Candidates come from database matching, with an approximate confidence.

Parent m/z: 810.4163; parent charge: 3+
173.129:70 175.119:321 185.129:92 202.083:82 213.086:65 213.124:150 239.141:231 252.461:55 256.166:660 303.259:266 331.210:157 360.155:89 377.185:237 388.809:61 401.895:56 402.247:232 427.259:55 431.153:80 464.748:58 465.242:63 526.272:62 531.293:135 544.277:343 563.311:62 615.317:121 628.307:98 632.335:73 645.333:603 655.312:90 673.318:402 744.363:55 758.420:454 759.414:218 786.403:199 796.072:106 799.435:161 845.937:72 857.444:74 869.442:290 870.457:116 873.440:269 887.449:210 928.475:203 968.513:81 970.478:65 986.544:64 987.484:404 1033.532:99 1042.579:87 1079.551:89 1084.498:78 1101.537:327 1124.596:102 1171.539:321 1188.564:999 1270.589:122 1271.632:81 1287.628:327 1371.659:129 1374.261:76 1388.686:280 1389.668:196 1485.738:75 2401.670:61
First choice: AK[Propionyl]PDFK[Propionyl]ELTVSNNDINEAGVR [0.90]
Monoisotopic mass: 2428.2234 Da
Error: +1.5 ppm
Bonds covered: 16 of 20
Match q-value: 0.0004
Protein: Ribonuclease inhibitor (RNH1, P13489)
Organism: Homo sapiens
Observed mass: 2428.227 Da
Residues whose order the peaks leave open: A1-K2, P3-F5, G19-V20
Peak identities: 175.119: y1; 331.210: y3; 402.247: y4; 531.293: y5; 645.333: y6; 758.420: y7; 873.440: y8; 987.484: y9; 1101.537: y10; 1188.564: y11; 1287.628: y12; 1388.686: y13; 256.166: b2; 615.317: b5; 799.435: b6; 928.475: b7; 464.748: b7 2+; 628.307: y6-NH3; 970.478: y9-NH3; 1084.498: y10-NH3; 1171.539: y11-NH3; 1270.589: y12-NH3; 1371.659: y13-NH3; 239.141: b2-NH3; 1124.596: b9-H2O; 202.083: int(SN); 213.086: int(PD); 360.155: int(PDF); 427.259: int(K[Propionyl]EL); 431.153: int(SNND); 544.277: int(K[Propionyl]PDF); 673.318: int(PDFK[Propionyl]E); 786.403: int(PDFK[Propionyl]EL)

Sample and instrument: The sample was obtained from Homo sapiens. Experimental condition: run type: blank. The sample was digested using trypsin. For these measurements the instrument was Q Exactive HF and fragmentation was done by HCD.